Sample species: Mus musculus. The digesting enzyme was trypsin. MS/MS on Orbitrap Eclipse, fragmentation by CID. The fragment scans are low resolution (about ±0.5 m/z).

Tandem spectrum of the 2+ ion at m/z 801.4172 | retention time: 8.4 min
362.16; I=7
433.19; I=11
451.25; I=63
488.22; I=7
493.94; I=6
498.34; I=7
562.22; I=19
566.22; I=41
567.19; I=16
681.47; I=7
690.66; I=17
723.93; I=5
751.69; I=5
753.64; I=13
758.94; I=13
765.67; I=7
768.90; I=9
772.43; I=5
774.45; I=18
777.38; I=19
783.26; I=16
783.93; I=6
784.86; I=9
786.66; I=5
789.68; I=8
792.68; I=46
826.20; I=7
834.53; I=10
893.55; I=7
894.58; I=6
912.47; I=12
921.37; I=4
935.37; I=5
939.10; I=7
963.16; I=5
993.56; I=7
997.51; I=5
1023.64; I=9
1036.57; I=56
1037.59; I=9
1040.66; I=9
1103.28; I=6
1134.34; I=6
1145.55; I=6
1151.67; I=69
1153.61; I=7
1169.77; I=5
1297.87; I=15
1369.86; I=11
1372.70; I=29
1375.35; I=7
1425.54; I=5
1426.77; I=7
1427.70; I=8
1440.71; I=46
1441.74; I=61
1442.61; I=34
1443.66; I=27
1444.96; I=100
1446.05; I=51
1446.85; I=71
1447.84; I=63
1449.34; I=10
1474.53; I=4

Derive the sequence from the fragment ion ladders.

The precursor ion (m/z 801.4172, charge 2+) has a neutral mass of 1600.820 Da.

The y ladder begins at 19.018 (water plus a proton) and is read from the C-terminus:
y1 451.25: +432.23 = K(+304.21)
y2 566.22: +114.97 = D
y3 681.47: +115.25 = D
y(n) 912.47: +231.00 = a mass that would fit A + C(+57.02)
y(n) 1040.66: +128.19 = Q
Gap between the last y ion and the whole peptide (MH+): 561.17 = a mass that would fit A + W, or C(+57.02) + P, or E + Q, or R + T, after taking off the terminal +304.21

b series, N-terminal residue first, counted from a proton (1.007):
b1 362.16: +361.15 = G with the terminal +304.21
b2 433.19: +71.03 = A
b3 562.22: +129.03 = E
b5 777.38: +215.16 = a mass that would fit N + T, or Q + S
b6 834.53: +57.15 = G
b7 921.37: +86.84 = S
b8 1036.57: +115.20 = D
b9 1151.67: +115.10 = D
Subtract the last b ion from the whole peptide (MH+, less water): 432.15 = K(+304.21)

Joining the ladders at b 777.38 and y 912.47: 87.02 = S

Spectrum assigned to [TMTpro]-GAEQSGSDDK[TMTpro] (calc. 1600.819 Da).

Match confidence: very high
Annotated peaks:
1151.67  b9
451.25  y1
1036.57  b8
792.68  p-H2O^2
566.22  y2
562.22  b3
777.38  b5
567.19  y2 iso1
912.47  y6
433.19  b2
834.53  b6
1040.66  y7
1037.59  b8 iso1
362.16  b1
681.47  y3
1134.34  b9-NH3
921.37  b7